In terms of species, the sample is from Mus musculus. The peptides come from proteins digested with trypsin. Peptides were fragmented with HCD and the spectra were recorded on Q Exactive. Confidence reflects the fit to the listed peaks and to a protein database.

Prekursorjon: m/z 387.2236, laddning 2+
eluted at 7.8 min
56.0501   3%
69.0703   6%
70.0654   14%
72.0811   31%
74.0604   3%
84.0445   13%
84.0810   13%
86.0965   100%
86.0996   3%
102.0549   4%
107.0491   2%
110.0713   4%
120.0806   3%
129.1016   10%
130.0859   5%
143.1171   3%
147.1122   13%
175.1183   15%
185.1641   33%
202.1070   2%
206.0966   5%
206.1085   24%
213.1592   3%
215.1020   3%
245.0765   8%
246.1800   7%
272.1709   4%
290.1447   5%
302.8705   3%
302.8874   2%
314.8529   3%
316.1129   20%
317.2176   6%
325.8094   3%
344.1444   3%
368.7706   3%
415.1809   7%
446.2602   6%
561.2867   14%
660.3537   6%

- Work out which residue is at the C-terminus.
  The residue is lysine (K).

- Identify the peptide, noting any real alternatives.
  IVDEAVK (near certain, 99%)

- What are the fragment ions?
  {"imm V": 72.0811, "imm E-H2O": 84.0445, "imm K-NH3": 84.0810, "imm L/I": 86.0965, "imm E": 102.0549, "y(1)-H2O": 129.1016, "y(1)-NH3": 130.0859, "y(1)": 147.1122, "a(2)": 185.1641, "b(2)": 213.1592, "internal-VD": 215.1020, "internal-DE": 245.0765, "y(2)": 246.1800, "internal-DEA": 316.1129, "y(3)": 317.2176, "internal-VDE": 344.1444, "internal-VDEA": 415.1809, "y(4)": 446.2602, "y(5)": 561.2867, "y(6)": 660.3537}

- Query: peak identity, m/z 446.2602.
  The annotation at m/z 446.2602 is y(4), which stands for the last 4 residues (EAVK), charge 1+.

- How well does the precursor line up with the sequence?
  Taking 387.2238 as the calculated m/z, the error equals -0.5 ppm.